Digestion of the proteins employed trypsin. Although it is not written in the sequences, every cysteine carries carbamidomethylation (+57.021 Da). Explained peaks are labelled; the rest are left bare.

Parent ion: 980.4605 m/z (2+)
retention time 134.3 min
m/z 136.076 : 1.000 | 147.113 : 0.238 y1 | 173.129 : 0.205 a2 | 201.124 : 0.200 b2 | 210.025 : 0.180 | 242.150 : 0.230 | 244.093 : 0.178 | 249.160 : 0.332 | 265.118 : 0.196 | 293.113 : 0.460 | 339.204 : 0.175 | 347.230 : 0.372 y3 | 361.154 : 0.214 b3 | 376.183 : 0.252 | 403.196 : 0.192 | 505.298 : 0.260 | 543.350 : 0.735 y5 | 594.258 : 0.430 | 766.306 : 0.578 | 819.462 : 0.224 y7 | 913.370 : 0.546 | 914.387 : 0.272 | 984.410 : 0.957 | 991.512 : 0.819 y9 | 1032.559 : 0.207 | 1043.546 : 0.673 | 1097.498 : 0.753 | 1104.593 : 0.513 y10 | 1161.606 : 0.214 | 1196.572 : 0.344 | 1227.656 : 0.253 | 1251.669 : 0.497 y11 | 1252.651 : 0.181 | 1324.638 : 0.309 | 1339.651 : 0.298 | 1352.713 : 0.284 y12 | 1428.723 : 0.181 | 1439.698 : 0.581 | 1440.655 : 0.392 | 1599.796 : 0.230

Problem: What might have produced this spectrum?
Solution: SLCCSTFLGDFEPVSIK (very strong)

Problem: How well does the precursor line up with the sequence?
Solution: The computed m/z is 980.4632; the error is therefore -2.7 ppm.